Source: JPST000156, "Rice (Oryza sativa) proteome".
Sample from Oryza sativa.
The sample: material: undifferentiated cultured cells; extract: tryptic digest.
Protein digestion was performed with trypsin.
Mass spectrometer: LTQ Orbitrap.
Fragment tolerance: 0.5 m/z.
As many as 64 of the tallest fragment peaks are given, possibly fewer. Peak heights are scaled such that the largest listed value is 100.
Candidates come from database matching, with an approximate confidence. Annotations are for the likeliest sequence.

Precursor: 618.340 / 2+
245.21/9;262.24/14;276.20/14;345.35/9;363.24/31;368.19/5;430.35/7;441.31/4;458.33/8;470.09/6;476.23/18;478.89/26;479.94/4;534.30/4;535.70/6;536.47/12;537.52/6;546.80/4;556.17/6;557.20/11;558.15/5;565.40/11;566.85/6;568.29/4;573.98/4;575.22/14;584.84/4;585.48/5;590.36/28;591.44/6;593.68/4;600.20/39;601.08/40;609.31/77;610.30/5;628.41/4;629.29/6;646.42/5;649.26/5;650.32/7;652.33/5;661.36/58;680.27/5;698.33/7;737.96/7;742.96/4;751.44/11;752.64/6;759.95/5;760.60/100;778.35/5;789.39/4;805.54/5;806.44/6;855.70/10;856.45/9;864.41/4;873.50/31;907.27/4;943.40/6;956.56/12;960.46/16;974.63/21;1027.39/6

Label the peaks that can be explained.
y2 +TR = 276.20 | y5 +NIS = 590.36 | y6 +A = 661.36 | y7 +V = 760.60 | y8 +I = 873.50 | y9 +T = 974.63 | b2 +FN = 262.24 | b5 +TIV = 575.22 | b6 +A = 646.42 | b9 +NIS = 960.46 | y9-H2O = 956.56 | y9-H2O^2 = 478.89 | b2-NH3 = 245.21 | b6-H2O = 628.41 | b6-NH3 = 629.29 | y3 or b3 = 363.24 | y4 or b4 = 476.23 | precursor-H2O^2 = 609.31 | y5 iso1 = 591.44

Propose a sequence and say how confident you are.
FNTIVANISTR
Conf.: confident

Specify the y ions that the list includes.
y2, y5, y6, y7, y8 and y9.

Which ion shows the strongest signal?
m/z 760.60 corresponds to y7, i.e. the last 7 residues (VANISTR), charge 1+.

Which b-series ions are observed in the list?
b2, b5, b6 and b9.

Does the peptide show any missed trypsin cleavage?
No site was missed.